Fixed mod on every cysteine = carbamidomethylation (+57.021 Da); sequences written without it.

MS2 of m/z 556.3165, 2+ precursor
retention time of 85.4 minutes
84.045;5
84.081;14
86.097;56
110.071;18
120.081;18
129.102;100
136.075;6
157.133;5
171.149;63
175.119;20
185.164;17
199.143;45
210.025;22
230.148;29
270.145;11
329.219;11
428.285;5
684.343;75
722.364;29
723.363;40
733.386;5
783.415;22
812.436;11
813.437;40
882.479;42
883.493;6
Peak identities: 684.343 is y5 | 882.479 is y7 | 230.148 is b2 | 783.415 is y6 | 175.119 is y1 | 84.081 is imm(K-NH3) | 329.219 is b3 | 428.285 is b4 | 84.045 is imm(E-H2O)
Match: TKVVPEPWR (almost certain)
Mods: none | Theoretical neutral mass: 1110.6186 Da | Bond coverage: 4 of 8 | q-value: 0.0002 | Taxon: Pseudomonas putida | Stretches of unproven order: T1-K2, P5-W8

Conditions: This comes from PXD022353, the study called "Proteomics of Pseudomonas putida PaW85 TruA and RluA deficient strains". Origin (species): Pseudomonas putida KT2440. Recorded for this sample: strain: PaW85 (KT2440 isogenic); material: whole cells; genotype: wild type; medium: M9 glucose + casamino acids; time: mid-log phase. The protease here was trypsin. The mass spectrometer used for acquisition was LTQ Orbitrap XL.